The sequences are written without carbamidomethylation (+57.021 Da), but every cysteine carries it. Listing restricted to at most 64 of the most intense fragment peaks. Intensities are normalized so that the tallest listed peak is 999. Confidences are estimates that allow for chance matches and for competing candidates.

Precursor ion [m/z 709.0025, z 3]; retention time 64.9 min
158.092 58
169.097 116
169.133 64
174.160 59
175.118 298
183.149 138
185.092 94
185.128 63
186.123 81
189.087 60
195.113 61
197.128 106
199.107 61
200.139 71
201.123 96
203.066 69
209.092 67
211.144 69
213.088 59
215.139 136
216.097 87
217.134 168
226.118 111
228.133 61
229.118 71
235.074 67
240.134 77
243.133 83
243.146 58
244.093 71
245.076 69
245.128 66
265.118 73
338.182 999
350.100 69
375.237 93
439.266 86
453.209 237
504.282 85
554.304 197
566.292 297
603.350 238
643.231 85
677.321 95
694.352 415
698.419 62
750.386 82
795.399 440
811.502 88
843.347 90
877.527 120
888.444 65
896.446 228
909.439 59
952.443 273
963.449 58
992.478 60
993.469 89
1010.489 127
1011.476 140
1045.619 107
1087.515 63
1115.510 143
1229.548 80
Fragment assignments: y2 = 338.182, y6 = 795.399, y5 = 694.352, y1 = 175.118, y4 = 566.292, b8 = 952.443, b5 = 603.350, y3 = 453.209, y7 = 896.446, b9 = 1115.510, y8 = 1010.489, int. VE-CO = 201.123, y5-NH3 = 677.321, b3 = 375.237, y8-NH3 = 993.469, int. NT = 216.097, b4 = 504.282, b6 = 750.386, b10 = 1229.548, int. VE = 229.118, int. SD = 203.066, int. M(+15.99)SD = 350.100, int. M(+15.99)S = 235.074, b8-CH4SO = 888.444, a9 = 1087.515, y8-H2O = 992.478, y1-NH3 = 158.092
ID: KFVEVM(+15.99)SDYNTTQIDYR
Reliability: 0.99
PTMs: oxidation on M6 | Chemical formula: C93H141N23O32S | Monoisotopic mass: 2123.9834 Da | Precursor mass error: +1.1 ppm | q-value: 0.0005 | Observed mass: 2123.986 Da | Residues the ladder does not order: K1-V3, S7-D8

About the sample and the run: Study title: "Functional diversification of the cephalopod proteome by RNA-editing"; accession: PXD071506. Species in the dataset: Homo sapiens and Doryteuthis pealeii. Proteins were cut into peptides with trypsin. The measurements used Orbitrap Exploris 480 as the mass spectrometer and HCD for fragmentation.